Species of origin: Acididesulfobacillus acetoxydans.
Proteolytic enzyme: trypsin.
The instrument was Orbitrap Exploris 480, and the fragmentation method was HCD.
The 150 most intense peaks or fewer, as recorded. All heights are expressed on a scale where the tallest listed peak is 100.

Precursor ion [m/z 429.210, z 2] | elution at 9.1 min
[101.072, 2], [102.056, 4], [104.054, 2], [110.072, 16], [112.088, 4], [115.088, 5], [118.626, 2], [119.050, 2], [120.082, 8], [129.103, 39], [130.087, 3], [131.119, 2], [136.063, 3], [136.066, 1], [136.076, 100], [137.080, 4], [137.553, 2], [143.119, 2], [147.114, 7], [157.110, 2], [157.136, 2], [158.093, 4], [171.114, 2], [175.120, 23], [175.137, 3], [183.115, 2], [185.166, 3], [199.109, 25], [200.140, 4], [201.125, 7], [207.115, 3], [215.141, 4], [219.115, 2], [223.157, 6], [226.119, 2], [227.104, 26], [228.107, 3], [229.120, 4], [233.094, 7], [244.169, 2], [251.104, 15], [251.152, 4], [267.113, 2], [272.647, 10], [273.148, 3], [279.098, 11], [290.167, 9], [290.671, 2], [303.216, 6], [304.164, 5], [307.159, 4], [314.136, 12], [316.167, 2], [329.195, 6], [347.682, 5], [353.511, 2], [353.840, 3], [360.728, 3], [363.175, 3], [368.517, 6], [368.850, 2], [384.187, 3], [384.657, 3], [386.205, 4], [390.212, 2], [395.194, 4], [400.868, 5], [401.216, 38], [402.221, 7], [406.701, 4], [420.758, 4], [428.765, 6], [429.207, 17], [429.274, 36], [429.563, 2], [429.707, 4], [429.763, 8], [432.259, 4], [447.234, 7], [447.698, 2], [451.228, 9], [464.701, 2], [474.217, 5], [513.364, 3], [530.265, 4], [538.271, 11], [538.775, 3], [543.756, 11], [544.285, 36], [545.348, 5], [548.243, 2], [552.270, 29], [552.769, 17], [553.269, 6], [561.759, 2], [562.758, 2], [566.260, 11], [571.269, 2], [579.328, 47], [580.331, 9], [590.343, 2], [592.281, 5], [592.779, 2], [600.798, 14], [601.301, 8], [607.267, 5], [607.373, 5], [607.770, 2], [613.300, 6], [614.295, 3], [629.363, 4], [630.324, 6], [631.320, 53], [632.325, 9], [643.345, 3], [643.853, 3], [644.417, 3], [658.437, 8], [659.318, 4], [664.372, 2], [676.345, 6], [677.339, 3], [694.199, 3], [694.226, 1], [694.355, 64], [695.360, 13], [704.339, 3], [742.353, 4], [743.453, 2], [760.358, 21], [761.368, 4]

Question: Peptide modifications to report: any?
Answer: No, nothing to report.

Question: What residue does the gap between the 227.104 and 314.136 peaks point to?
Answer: A gap of 87.032 fits serine (S), residue mass 87.032.

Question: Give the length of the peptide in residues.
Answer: 9 amino acid residues.

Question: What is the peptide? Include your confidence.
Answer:
* PESPGASGR [very strong, 99%]

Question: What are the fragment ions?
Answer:
y(1)+: 175.120
y(4)+: 390.212
y(5)+: 447.234
y(6)+: 544.285
y(6)++: 272.647
y(7)+: 631.320
y(7)++: 316.167
y(8)+: 760.358
b(2)+: 227.104
b(3)+: 314.136
y(1)-H2O+: 157.110
y(1)-NH3+: 158.093
y(7)-NH3+: 614.295
y(7)-H2O++: 307.159
y(8)-H2O+: 742.353
a(2)+: 199.109
int(PGA): 226.119
imm(E): 102.056
imm(R-NH3): 112.088
b(2)+ isotope: 228.107
y(6)++ isotope: 273.148
y(7)+ isotope: 632.325